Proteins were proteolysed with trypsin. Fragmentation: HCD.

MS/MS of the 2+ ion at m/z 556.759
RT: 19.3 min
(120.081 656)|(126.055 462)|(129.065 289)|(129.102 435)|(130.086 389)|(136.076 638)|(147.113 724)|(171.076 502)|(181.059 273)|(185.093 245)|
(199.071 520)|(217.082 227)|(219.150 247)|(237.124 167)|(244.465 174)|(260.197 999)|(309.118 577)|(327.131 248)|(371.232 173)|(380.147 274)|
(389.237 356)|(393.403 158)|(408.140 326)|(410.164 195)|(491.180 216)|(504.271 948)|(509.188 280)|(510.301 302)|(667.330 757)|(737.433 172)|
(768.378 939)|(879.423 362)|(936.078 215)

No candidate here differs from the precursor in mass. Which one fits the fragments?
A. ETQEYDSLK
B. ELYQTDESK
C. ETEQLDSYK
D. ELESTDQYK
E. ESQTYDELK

ESQTYDELK, listed as E. How many b and y ions does each candidate match? 2 for A, 1 for B, 1 for C, 1 for D and 7 for E.

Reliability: 0.99
Interpreted peaks:
* 129.102 = y1-H2O
* 130.086 = y1-NH3
* 136.076 = imm(Y)
* 147.113 = y1
* 199.071 = b2-H2O
* 217.082 = b2
* 260.197 = y2
* 327.131 = b3-H2O
* 371.232 = y3-H2O
* 380.147 = internal-TYD
* 389.237 = y3
* 408.140 = internal-YDE
* 504.271 = y4
* 509.188 = internal-TYDE
* 667.330 = y5
* 768.378 = y6